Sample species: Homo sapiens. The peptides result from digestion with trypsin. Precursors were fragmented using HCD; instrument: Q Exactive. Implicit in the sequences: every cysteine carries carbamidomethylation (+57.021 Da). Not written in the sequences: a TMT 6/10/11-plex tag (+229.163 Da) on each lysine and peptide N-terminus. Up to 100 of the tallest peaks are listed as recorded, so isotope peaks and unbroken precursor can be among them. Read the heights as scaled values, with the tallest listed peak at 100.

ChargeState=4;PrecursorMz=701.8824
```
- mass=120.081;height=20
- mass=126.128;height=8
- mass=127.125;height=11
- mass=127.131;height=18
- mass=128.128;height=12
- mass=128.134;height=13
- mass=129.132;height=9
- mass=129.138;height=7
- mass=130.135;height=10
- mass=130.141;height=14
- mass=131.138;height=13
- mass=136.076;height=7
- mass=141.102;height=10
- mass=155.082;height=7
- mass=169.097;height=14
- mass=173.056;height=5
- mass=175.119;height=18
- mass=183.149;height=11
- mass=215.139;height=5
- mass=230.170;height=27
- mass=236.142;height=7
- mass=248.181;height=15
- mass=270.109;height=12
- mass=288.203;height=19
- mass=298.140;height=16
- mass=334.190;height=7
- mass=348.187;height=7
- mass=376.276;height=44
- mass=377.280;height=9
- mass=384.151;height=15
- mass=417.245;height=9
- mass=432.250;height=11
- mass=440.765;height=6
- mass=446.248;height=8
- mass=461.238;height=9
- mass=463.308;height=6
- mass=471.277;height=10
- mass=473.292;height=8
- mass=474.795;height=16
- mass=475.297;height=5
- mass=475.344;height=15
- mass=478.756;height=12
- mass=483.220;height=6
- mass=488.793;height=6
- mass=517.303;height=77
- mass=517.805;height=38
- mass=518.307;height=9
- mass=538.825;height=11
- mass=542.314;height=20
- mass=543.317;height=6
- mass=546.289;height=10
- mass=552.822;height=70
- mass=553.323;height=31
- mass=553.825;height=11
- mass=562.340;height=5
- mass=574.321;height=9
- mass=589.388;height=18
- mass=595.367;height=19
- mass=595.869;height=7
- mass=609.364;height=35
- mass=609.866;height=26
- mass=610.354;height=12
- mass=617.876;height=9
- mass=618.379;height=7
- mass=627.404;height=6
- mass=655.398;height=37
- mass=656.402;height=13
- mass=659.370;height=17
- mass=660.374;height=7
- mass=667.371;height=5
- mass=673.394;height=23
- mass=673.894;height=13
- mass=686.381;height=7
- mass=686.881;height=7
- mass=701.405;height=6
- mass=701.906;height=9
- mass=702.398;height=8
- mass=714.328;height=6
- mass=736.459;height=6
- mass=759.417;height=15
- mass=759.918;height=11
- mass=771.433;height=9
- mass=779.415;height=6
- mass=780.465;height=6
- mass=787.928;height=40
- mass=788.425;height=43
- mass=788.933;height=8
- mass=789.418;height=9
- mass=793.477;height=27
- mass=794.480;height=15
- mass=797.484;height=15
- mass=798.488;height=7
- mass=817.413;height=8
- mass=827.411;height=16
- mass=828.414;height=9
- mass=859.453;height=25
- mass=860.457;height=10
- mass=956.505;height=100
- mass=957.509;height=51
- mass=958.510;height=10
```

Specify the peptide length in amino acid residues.
Peptide length = 25 residues.

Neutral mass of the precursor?
The m/z less the proton mass (1.00728), all multiplied by 4, is 2803.500 Da.

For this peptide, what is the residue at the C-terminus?
Arginine, i.e. R.

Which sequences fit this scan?
AATHGLM[+15.9949]LGALQGDGPLPAELEELR 0.85 or anything else 0.15

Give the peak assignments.
y1 at 175.119, y2 at 288.203, y3 at 417.245, y4 at 546.289, y5 at 659.370, y7 at 859.453, y8 at 956.505, y8++ at 478.756, b3 at 473.292, b4 at 610.354, b5 at 667.371, b5++ at 334.190, b6 at 780.465, int DGP at 270.109, int PAE at 298.140, whole tag at 230.170, tag reporter at 126.128, tag reporter at 127.125, tag reporter at 127.131, tag reporter at 128.128, tag reporter at 128.134, tag reporter at 129.132, tag reporter at 129.138, tag reporter at 130.135, tag reporter at 130.141, tag reporter at 131.138, y5 isotope at 660.374, y7 isotope at 860.457, y8 isotope at 957.509, y8 2nd isotope at 958.510